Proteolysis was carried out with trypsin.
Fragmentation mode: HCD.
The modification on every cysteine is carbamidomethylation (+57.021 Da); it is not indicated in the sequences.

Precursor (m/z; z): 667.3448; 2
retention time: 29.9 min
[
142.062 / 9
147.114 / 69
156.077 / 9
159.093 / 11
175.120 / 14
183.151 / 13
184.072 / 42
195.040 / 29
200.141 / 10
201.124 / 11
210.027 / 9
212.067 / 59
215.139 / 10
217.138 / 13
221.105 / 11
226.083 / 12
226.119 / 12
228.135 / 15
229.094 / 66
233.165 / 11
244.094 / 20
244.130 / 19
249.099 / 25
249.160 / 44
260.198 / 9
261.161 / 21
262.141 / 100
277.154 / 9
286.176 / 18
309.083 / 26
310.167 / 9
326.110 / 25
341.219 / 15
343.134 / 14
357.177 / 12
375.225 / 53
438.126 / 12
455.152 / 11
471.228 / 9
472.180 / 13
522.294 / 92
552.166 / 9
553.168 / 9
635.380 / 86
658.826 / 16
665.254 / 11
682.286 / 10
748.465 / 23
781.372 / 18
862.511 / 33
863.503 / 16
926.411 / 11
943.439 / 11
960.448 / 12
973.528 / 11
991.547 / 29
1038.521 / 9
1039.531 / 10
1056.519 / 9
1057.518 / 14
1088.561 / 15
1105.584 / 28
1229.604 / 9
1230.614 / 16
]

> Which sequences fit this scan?
NNNENILFIDK - almost certain

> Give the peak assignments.
y1 = 147.11, y2 = 262.14, y3 = 375.23, y4 = 522.29, y5 = 635.38, y6 = 748.47, y7 = 862.51, y8 = 991.55, y9 = 1105.58, b2 = 229.09, b3 = 343.13, b4 = 472.18, y2-H2O = 244.13, y8-H2O = 973.53, y9-NH3 = 1088.56, b2-NH3 = 212.07, b3-NH3 = 326.11, b4-NH3 = 455.15, b6-NH3 = 682.29, p-NH3++ = 658.83, int NI-CO = 200.14, int NE-H2O = 226.08, int NI = 228.14, int LF-CO = 233.17, int NE = 244.09, int LF = 261.16, int NIL = 341.22, int ENI = 357.18

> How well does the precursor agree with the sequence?
+5.7 ppm, based on a calculated m/z of 667.3410.

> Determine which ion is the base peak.
m/z 262.141, ion y2, the last 2 residues (DK), charge 1+.

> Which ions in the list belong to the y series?
y1, y2, y3, y4, y5, y6, y7, y8 and y9.